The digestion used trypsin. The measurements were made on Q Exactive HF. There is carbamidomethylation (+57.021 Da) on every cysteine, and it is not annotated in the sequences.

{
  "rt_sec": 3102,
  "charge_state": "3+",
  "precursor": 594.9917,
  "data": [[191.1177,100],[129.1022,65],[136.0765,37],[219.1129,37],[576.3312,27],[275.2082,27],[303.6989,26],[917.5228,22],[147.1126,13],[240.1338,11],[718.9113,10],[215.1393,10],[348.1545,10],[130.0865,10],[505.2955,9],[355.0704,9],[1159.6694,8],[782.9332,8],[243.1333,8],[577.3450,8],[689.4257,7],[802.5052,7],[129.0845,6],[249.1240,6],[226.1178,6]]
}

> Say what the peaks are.
y1-H2O+ at 129.1022, y1-NH3+ at 130.0865, Imm-Y at 136.0765, y1+ at 147.1126, a2+ at 191.1177, internal-EI-CO at 215.1393, b2+ at 219.1129, internal-EI at 243.1333, y2+ at 275.2082, b3+ at 348.1545, y4+ at 505.2955, y5+ at 576.3312, y6+ at 689.4257, y13++ at 782.9332, y7+ at 802.5052, y8+ at 917.5228, y10+ at 1159.6694

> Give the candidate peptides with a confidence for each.
AFEIYNKDLLATEKK 0.99

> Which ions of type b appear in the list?
b2 and b3.